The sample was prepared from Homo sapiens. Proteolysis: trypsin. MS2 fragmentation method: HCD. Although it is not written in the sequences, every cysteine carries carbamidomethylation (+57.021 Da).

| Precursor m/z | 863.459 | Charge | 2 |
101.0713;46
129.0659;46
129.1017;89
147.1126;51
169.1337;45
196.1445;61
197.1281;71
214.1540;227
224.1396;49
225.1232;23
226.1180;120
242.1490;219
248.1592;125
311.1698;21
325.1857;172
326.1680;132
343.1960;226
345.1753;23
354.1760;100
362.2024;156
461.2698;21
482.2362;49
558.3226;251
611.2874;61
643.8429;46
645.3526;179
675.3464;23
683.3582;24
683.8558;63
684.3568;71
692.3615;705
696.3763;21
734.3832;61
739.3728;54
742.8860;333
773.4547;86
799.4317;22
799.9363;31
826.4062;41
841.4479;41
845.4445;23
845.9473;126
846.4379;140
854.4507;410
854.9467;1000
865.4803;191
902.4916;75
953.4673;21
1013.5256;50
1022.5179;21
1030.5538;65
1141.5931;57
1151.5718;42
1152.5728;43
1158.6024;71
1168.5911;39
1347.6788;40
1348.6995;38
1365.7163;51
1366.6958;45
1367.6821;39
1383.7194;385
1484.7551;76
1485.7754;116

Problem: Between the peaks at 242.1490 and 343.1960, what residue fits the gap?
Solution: Observed 101.0470, residue mass 101.0477, matched to threonine (T).

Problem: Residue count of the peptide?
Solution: Number of residues: 15.

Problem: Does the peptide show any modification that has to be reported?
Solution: No reportable modification.

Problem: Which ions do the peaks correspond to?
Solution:
147.1126  y1
248.1592  y2
362.2024  y3
461.2698  y4
558.3226  y5
645.3526  y6
773.4547  y7
902.4916  y8
1030.5538  y9
1158.6024  y10
643.8429  y11^2+
1383.7194  y12
692.3615  y12^2+
1484.7551  y13
742.8860  y13^2+
799.4317  y14^2+
242.1490  b2
343.1960  b3
953.4673  b8
1168.5911  b10
129.1017  y1-18
345.1753  y3-17
1013.5256  y9-17
1141.5931  y10-17
1365.7163  y12-18
1366.6958  y12-17
683.3582  y12-18^2+
683.8558  y12-17^2+
224.1396  b2-18
225.1232  b2-17
325.1857  b3-18
326.1680  b3-17
1151.5718  b10-17
1347.6788  b12-17
101.0713  a1
214.1540  a2
854.4507  prec-18^2+
854.9467  prec-17^2+
169.1337  internal-PV-28
197.1281  internal-PV
226.1180  internal-PQ
311.1698  internal-PVN
354.1760  internal-PQQ
482.2362  internal-PQQQ
739.3728  internal-PQQQEK
684.3568  y12-17^2+ M+1
799.9363  y14^2+ M+1
1152.5728  b10-17 M+1

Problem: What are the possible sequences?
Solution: QITPQQQEKSPVNTK (confident, 99%)

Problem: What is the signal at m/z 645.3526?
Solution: The peak at m/z 645.3526 belongs to y6, i.e. the last 6 residues (SPVNTK), charge 1+.

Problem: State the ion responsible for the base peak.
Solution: Identity of m/z 854.9467: prec-17^2+ - the whole peptide after loss of ammonia.

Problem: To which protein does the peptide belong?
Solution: DNA-dependent protein kinase catalytic subunit (PRKDC, P78527), residues 1043 to 1057.